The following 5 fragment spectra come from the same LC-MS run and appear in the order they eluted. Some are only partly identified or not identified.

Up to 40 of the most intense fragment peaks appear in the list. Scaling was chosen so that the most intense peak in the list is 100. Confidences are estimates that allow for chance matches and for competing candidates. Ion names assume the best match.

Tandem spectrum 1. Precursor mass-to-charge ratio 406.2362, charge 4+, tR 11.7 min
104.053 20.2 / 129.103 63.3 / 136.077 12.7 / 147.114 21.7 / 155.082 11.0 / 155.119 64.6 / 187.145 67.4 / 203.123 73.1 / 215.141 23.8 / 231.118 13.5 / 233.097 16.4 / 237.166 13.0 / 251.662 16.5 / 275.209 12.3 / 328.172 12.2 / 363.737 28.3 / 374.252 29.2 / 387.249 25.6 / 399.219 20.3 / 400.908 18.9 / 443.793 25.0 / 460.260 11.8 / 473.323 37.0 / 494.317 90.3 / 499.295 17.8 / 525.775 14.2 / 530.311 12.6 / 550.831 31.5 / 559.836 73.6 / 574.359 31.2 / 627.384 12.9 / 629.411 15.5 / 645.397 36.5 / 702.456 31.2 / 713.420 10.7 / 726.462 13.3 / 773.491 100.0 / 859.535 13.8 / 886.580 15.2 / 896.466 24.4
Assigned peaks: 147.114 (y1), 374.252 (y3), 473.323 (y4), 237.166 (y4++), 629.411 (y6), 726.462 (y7), 363.737 (y7++), 530.311 (b4), 896.466 (b8), 525.775 (b10++), 129.103 (y1-H2O), 399.219 (b3-H2O), 136.077 (immonium Y)
Candidates, best first:
#1 YRPIES(-h2o)PAPGVVARK (prob. 45%)
#2 YRPIE(-h2o)SPAPGVVARK (prob. 40%)
Positional isomers that this scan does not fully resolve.

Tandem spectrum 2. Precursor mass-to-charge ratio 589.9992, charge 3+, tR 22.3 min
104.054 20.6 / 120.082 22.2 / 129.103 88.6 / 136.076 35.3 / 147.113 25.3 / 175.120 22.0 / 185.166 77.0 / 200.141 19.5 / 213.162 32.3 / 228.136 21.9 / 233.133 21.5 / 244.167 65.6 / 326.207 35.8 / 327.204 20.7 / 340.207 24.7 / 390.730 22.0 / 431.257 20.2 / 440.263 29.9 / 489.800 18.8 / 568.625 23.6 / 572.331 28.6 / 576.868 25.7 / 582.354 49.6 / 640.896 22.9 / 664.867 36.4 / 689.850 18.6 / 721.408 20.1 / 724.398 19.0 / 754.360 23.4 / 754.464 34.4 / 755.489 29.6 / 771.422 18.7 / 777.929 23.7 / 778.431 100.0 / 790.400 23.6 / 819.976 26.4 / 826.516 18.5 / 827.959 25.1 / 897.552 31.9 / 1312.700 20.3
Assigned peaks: none made
Candidates, best first: unassigned

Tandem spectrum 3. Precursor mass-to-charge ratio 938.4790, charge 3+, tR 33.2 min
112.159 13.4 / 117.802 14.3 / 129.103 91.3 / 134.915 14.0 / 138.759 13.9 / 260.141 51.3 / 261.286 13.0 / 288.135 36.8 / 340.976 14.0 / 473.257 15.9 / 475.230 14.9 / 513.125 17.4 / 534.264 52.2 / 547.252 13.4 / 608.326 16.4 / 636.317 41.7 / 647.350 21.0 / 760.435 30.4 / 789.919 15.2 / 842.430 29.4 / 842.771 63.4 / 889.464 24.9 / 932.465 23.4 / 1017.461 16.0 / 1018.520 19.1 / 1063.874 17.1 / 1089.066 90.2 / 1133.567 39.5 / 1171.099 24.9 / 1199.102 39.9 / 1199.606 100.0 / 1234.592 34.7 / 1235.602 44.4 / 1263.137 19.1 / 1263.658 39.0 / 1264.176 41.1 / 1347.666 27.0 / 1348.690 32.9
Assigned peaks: 534.264 (y5), 647.350 (y6), 760.435 (y7), 889.464 (y8), 1018.520 (y9), 1234.592 (y11), 1347.666 (y12), 1089.066 (y19++), 1199.102 (y21++), 1263.137 (y22++), 288.135 (b2), 473.257 (b4), 636.317 (b5), 789.919 (b13++), 547.252 (b9-NH3++), 260.141 (a2), 932.465 (parent-NH3+++), 1199.606 (y21++ isotope), 1235.602 (y11 isotope)
Candidates, best first:
#1 TWKGYPFETINKLTDEELISGSQR as its M+1 isotope (prob. 90%)
Theoretical neutral mass: 2811.4079 Da; Matched intensity: 57%; Bond coverage: 11 of 23

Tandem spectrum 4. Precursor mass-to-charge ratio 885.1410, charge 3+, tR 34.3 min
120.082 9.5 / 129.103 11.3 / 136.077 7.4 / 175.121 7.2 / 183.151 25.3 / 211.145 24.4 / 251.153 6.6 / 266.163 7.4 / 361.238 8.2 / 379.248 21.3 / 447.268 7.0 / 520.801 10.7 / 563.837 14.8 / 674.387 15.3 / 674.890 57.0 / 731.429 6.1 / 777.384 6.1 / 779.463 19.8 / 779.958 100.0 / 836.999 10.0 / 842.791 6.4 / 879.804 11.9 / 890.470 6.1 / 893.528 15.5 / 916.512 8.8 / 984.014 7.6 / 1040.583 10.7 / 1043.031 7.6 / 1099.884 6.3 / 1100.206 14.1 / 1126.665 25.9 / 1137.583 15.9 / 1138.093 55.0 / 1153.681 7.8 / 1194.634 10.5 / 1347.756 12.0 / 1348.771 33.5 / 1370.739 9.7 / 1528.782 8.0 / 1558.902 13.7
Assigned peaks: 175.121 (y1), 777.384 (y7), 890.470 (y8), 1137.583 (y20++), 266.163 (b2), 379.248 (b3), 1194.634 (y11-H2O), 361.238 (b3-H2O), 120.082 (immonium F), 136.077 (immonium Y), 1138.093 (y20++ isotope)
Candidates, best first:
#1 KHIPIYLTEDMVGHKLGEFAPTR as its M+1 isotope (prob. 60%)

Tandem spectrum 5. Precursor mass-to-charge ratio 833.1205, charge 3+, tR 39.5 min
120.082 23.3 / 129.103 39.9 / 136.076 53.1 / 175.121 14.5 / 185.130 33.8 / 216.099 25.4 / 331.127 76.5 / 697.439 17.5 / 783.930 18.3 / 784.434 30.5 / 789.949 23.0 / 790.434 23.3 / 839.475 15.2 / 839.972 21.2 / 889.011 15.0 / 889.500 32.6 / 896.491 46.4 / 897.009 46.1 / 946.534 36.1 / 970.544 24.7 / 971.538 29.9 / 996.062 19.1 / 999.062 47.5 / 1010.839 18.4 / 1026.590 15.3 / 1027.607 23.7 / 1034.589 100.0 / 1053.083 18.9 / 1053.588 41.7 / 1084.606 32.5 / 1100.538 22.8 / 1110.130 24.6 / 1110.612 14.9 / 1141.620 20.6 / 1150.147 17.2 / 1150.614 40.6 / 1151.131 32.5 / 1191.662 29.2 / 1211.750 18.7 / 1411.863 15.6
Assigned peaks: 1027.607 (y9), 1211.750 (y11), 1411.863 (y13), 970.544 (y19++), 999.062 (y20++), 1034.589 (y21++), 1141.620 (y23++), 216.099 (b2), 331.127 (b3), 129.103 (y1-H2O), 697.439 (y6-H2O)
Candidates, best first:
#1 TNDVAGDGTT(-h2o)TATVLAQAIIREGLK (prob. 10%)
#2 TNDVAGDGTTT(-h2o)ATVLAQAIIREGLK (prob. 10%)
#3 TNDVAGDGT(-h2o)TTATVLAQAIIREGLK (prob. 10%)
#4 TNDVAGD(-h2o)GTTTATVLAQAIIREGLK (prob. 5%)
Positional isomers that this scan does not fully resolve.

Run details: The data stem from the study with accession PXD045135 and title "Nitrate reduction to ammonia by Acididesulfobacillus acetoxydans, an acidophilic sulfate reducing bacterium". Sample organism: Acididesulfobacillus acetoxydans. Sample details: strain: DSM 29876; material: cells; medium: anoxic basal medium with glycerol and yeast extract; time: mid-exponential phase; treatment: sulfate as electron acceptor (20 mM sulfate). For digestion, trypsin was used. The instrument in this experiment was Orbitrap Exploris 480; ions were fragmented by HCD.